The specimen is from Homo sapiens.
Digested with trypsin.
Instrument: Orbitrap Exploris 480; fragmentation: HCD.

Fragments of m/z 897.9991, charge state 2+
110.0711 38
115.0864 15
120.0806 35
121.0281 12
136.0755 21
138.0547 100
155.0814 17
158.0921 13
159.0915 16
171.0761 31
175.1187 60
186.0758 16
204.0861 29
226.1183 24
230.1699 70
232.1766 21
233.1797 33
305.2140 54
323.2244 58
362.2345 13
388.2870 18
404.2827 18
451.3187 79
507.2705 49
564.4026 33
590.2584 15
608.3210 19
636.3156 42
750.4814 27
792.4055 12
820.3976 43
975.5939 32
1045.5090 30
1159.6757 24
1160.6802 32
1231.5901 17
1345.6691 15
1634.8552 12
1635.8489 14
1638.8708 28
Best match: [TMTpro]-SDEPSPQWLK[TMTpro]
Posterior probability: 0.99
Also possible: nothing close
Modifications: a TMTpro tag on the N-terminus and a TMTpro tag on K10
Precursor mass error: +1.5 ppm
Share of listed intensity explained: 41%
Bonds covered: 6 of 9
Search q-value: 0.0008
From protein: Uncharacterized protein KIAA1671 (KIAA1671, Q9BY89)
Protein positions: 1782-1791
Organism: Homo sapiens
Neutral mass: 1793.984 Da
Residues whose order the peaks leave open: S1-D2, P4-S5, P6-Q7
Peak identities:
ion	m/z
imm. W	159.0915
whole tag	305.2140
y1+	451.3187
b2+	507.2705
y2+	564.4026
a3+	608.3210
b3+	636.3156
y3+	750.4814
a5+	792.4055
b5+	820.3976
y5+	975.5939
b7+	1045.5090
y7+	1159.6757
y7+ M+1	1160.6802
b8+	1231.5901